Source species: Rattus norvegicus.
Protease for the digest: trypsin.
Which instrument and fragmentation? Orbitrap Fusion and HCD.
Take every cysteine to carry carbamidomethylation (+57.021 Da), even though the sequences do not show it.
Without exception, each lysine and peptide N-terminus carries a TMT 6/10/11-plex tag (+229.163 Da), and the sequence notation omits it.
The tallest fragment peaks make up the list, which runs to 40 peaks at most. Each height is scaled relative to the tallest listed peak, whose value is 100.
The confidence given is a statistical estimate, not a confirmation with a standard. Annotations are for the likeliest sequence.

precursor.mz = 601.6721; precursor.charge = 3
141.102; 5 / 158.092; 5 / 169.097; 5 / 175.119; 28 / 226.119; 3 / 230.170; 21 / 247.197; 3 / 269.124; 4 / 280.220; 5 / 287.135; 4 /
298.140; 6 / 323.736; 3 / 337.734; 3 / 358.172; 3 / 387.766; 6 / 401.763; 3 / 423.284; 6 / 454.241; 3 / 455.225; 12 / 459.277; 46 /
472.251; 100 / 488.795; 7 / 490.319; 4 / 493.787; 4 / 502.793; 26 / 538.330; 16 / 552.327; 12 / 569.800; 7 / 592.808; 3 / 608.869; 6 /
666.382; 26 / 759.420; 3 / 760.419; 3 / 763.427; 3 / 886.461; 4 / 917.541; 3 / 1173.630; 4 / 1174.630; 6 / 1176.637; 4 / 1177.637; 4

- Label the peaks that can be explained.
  {"y1+": 175.119, "y4+": 472.251, "y8+": 886.461, "b2++": 337.734, "b3++": 401.763, "b4+": 917.541, "b4++": 459.277, "b5++": 502.793, "b6++": 552.327, "b7++": 608.869, "b8++": 666.382, "y1-NH3+": 158.092, "y2-NH3+": 287.135, "y3-NH3+": 358.172, "y4-H2O+": 454.241, "y4-NH3+": 455.225, "b5-H2O++": 493.787, "int(PA-CO)": 141.102, "int(PA)": 169.097, "int(PAE)": 298.140, "tag ion": 230.170}

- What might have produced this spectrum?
  KSQDSVLDPAER (prob. 0.99)

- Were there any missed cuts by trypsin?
  1, on the C-terminal side of K1.

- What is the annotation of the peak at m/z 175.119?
  The ion y1+ accounts for m/z 175.119: the last residue (R), charge 1+.

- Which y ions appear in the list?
  y1, y4 and y8.

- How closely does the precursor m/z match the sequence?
  The error is +0.3 ppm, given a calculated m/z of 601.6719.